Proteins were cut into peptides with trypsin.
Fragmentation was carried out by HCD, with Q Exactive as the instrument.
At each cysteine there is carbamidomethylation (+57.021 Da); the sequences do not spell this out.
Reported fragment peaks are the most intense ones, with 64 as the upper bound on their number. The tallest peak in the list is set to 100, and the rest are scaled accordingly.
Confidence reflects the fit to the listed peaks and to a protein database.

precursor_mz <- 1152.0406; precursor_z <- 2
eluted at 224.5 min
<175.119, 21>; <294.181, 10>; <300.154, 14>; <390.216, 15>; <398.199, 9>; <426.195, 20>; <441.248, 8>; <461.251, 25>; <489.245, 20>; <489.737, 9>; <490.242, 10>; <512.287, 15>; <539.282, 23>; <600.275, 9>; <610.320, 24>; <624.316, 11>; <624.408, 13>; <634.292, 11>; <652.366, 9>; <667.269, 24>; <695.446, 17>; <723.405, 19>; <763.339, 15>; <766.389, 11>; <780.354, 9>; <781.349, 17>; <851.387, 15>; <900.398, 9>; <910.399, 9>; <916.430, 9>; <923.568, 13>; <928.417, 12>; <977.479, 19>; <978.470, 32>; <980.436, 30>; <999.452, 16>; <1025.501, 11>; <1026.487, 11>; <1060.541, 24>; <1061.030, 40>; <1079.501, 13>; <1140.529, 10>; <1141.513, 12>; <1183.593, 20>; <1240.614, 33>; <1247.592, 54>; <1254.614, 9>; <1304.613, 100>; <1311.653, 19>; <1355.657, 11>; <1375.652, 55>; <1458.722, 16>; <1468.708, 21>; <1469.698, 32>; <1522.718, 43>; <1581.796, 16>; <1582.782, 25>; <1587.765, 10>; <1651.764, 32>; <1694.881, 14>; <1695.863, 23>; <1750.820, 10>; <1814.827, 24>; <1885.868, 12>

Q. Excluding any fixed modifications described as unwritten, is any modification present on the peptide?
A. Yes, the following: oxidation on M19.

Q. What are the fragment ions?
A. 175.119: y1; 300.154: internal-AVE; 461.251: a6; 489.245: b6; 634.292: b7-H2O; 667.269: y5; 763.339: b8-H2O; 780.354: y6; 781.349: b8; 851.387: y7; 910.399: b9-H2O; 916.430: y8-CH4SO; 928.417: b9; 980.436: y8; 999.452: b10; 1079.501: y9; 1183.593: y11-CH4SO; 1240.614: y12-CH4SO; 1247.592: y11; 1304.613: y12; 1311.653: y13-CH4SO; 1375.652: y13; 1458.722: y14-CH4SO; 1522.718: y14; 1587.765: y15-CH4SO; 1651.764: y15; 1750.820: y16-CH4SO; 1814.827: y16; 1885.868: y17

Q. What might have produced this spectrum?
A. GGVGFAYEFAGPAVEALSM[Oxidation]EER
Reliability: firm

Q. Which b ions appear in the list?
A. b6, b8, b9 and b10.